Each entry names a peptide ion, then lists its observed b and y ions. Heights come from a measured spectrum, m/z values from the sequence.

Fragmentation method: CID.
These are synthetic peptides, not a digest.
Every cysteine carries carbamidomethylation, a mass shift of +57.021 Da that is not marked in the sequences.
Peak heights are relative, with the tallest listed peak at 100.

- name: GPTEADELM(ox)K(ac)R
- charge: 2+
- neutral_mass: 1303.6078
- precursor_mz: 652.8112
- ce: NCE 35
m/z (Th),Int.,Annotation
256.129,14,b3
345.224,40,y2
385.172,15,b4
425.210,1,y6²⁺
456.209,19,b5
460.729,5,y7²⁺
492.260,75,y3
525.250,8,y8²⁺
565.755,4,b10²⁺
571.236,60,b6
575.774,16,y9²⁺
605.344,61,y4
624.300,26,y10²⁺
700.278,14,b7
734.387,70,y5
813.362,25,b8
849.413,100,y6
920.451,92,y7
960.398,16,b9
1049.493,32,y8
1130.503,19,b10
1150.541,24,y9
$$$$

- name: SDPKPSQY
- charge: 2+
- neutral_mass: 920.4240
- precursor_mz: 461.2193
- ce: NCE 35
m/z (Th),Int.,Annotation
182.081,7,y1
203.066,13,b2
360.190,100,y6²⁺
370.682,4,b7²⁺
428.214,2,b4
494.225,5,y4
719.372,28,y6
740.357,12,b7
$$$$

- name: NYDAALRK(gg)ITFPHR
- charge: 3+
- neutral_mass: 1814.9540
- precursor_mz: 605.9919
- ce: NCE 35
m/z (Th),Int.,Annotation
278.114,11,b2
329.177,1,y5²⁺
393.140,5,b3
409.231,14,y3
464.178,4,b4
506.788,3,y7²⁺
523.773,9,b8²⁺
535.215,4,b5
556.299,13,y4
580.315,18,b9²⁺
584.839,7,y8²⁺
630.838,6,b10²⁺
641.381,15,y9²⁺
648.299,2,b6
657.347,40,y5
676.899,20,y10²⁺
704.373,6,b11²⁺
712.418,37,y11²⁺
752.899,1,b12²⁺
769.931,68,y12²⁺
770.431,100,y6
804.400,3,b7
821.428,5,b13²⁺
851.463,5,y13²⁺
$$$$

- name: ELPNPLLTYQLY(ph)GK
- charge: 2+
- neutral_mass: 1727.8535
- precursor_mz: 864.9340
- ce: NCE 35
m/z (Th),Int.,Annotation
447.164,4,y3
533.254,2,y8²⁺
551.282,1,b5
560.248,3,y4
589.797,1,y9²⁺
638.323,7,y10²⁺
664.366,2,b6
688.307,2,y5
695.344,1,y11²⁺
743.871,100,y12²⁺
777.451,6,b7
800.413,4,y13²⁺
851.370,7,y6
952.418,20,y7
1041.562,2,b9
1065.502,9,y8
1169.620,1,b10
1178.586,1,y9
1275.638,13,y10
1282.704,1,b11
1389.681,1,y11
1486.734,4,y12
1525.734,1,b12
$$$$

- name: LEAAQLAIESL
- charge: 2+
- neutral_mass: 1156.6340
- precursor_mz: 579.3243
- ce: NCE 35
m/z (Th),Int.,Annotation
219.134,20,y2
243.134,12,b2
314.171,7,b3
348.177,51,y3
385.208,9,b4
461.261,77,y4
513.267,56,b5
532.298,70,y5
626.351,66,b6
645.382,65,y6
697.388,80,b7
773.440,7,y7
810.472,100,b8
844.477,5,y8
915.515,3,y9
939.515,31,b9
1026.547,18,b10
$$$$

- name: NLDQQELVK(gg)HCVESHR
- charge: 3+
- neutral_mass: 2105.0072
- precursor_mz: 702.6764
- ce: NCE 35
m/z (Th),Int.,Annotation
200.109,3,y3²⁺
228.134,4,b2
343.161,3,b3
399.210,5,y3
462.709,6,y7²⁺
471.220,2,b4
528.253,6,y4
583.778,12,y8²⁺
599.278,3,b5
627.321,32,y5
633.312,12,y9²⁺
660.339,3,b10²⁺
689.854,11,y10²⁺
728.321,2,b6
740.354,3,b11²⁺
754.375,14,y11²⁺
787.352,5,y6
789.888,2,b12²⁺
818.405,10,y12²⁺
841.405,1,b7
854.410,2,b13²⁺
882.434,22,y13²⁺
897.926,1,b14²⁺
924.410,6,y7
939.947,67,y14²⁺
940.473,100,b8
966.455,4,b15²⁺
996.489,2,y15²⁺
$$$$

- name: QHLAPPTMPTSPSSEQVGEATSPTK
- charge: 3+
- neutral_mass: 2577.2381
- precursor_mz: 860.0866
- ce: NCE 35
m/z (Th),Int.,Annotation
248.160,2,y2
266.125,1,b2
322.679,1,b6²⁺
345.213,14,y3
373.203,1,b7²⁺
379.209,4,b3
432.245,35,y4
438.723,4,b8²⁺
445.235,2,y9²⁺
450.246,14,b4
487.250,3,b9²⁺
509.264,3,y10²⁺
533.293,15,y5
537.774,2,b10²⁺
547.299,2,b5
573.786,3,y11²⁺
581.290,17,b11²⁺
604.330,26,y6
617.302,2,y12²⁺
629.816,5,b12²⁺
644.352,7,b6
660.818,2,y13²⁺
673.332,6,b13²⁺
709.344,92,y14²⁺
716.848,8,b14²⁺
733.373,12,y7
745.399,18,b7
752.860,25,y15²⁺
781.369,21,b15²⁺
790.394,95,y8
803.384,3,y16²⁺
845.399,22,b16²⁺
851.910,69,y17²⁺
876.440,95,b8
889.463,33,y9
894.933,82,b17²⁺
917.430,24,y18²⁺
923.444,12,b18²⁺
967.954,2,y19²⁺
987.965,36,b19²⁺
1016.481,4,y20²⁺
1017.521,24,y10
1023.483,24,b20²⁺
1065.007,100,y21²⁺
1074.540,71,b10
1100.526,11,y22²⁺
1117.523,35,b22²⁺
1146.564,13,y11
1157.068,7,y23²⁺
1161.572,22,b11
1216.574,9,b24²⁺
1225.597,2,y24²⁺
1233.596,11,y12
1320.628,8,y13
1417.681,57,y14
1504.713,5,y15
1605.760,3,y16
1702.813,6,y17
$$$$

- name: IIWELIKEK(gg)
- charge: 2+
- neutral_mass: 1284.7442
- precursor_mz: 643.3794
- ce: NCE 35
m/z (Th),Int.,Annotation
227.175,12,b2
261.156,45,y1
316.192,14,y4²⁺
372.734,8,y5²⁺
390.198,42,y2
413.255,13,b3
448.784,2,b7²⁺
513.305,25,b8²⁺
518.293,69,y3
530.295,100,y7²⁺
542.297,54,b4
586.837,65,y8²⁺
631.377,94,y4
655.381,37,b5
744.461,43,y5
768.465,50,b6
873.504,21,y6
896.560,22,b7
1025.603,41,b8
1059.583,41,y7
$$$$

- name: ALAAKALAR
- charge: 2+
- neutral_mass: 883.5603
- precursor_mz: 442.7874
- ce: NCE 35
m/z (Th),Int.,Annotation
175.119,6,y1
185.128,22,b2
228.152,2,b5²⁺
246.156,5,y2
256.166,28,b3
279.690,9,y5²⁺
315.208,12,y6²⁺
327.203,12,b4
350.727,100,y7²⁺
359.240,14,y3
407.269,22,y8²⁺
430.277,65,y4
455.298,3,b5
526.335,6,b6
558.372,42,y5
629.409,30,y6
639.419,3,b7
700.446,40,y7
710.456,4,b8
$$$$

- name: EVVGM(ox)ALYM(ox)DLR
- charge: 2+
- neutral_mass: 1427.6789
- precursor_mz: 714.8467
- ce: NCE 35
m/z (Th),Int.,Annotation
229.118,6,b2
288.203,27,y2
328.187,14,b3
385.208,12,b4
403.230,18,y3
413.710,10,y6²⁺
449.229,4,y7²⁺
522.746,16,y8²⁺
532.244,10,b5
550.265,37,y4
551.257,41,y9²⁺
600.791,100,y10²⁺
603.281,12,b6
650.325,35,y11²⁺
826.413,51,y6
879.428,10,b8
897.450,65,y7
1026.464,8,b9
1044.485,14,y8
1101.507,47,y9
1141.490,18,b10
1200.575,10,y10
1254.574,6,b11
$$$$

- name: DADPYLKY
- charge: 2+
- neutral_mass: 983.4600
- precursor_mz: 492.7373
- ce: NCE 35
m/z (Th),Int.,Annotation
182.081,22,y1
187.071,27,b2
293.665,2,y4²⁺
302.098,48,b3
310.176,25,y2
342.192,14,y5²⁺
399.705,17,y6²⁺
402.200,7,b7²⁺
423.260,5,y3
435.224,2,y7²⁺
562.214,3,b5
586.324,3,y4
675.298,31,b6
683.376,100,y5
798.403,49,y6
803.393,20,b7
$$$$